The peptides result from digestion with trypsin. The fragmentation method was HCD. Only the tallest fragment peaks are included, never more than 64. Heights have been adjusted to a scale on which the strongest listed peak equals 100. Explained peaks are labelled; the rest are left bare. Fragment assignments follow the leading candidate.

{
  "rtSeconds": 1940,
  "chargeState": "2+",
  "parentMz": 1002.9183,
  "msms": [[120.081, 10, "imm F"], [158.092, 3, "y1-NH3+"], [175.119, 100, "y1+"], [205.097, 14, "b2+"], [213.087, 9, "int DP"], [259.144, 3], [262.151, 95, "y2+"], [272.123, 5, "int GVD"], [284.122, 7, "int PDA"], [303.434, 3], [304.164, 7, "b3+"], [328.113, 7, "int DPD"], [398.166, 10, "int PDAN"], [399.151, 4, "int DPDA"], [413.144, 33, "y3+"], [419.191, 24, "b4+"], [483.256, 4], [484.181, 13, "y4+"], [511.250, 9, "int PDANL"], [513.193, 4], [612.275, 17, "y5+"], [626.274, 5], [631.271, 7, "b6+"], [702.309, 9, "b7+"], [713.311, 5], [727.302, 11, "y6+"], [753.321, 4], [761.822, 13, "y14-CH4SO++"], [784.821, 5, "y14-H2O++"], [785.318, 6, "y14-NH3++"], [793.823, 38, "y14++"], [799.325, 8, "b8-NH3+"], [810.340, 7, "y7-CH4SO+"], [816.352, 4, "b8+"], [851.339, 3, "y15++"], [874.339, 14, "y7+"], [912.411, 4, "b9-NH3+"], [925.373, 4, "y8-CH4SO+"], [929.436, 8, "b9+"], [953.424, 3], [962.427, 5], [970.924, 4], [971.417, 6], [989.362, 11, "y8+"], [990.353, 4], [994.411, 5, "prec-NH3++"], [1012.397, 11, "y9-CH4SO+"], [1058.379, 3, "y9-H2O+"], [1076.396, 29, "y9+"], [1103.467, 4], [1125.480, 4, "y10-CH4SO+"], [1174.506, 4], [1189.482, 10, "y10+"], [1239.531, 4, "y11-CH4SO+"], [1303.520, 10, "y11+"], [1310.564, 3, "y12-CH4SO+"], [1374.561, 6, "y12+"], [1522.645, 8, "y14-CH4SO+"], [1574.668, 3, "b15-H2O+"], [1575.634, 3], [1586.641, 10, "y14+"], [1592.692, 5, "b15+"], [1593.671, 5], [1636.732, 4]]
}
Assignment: FGVDPDANLSDM[+15.9949]DKAC[+47.9847]SR 90%
Mods: oxidation on M12 and trioxidation on C16
Calculated monoisotopic mass: 2003.8201 Da
Precursor error: +1.0 ppm
Explained intensity: 90%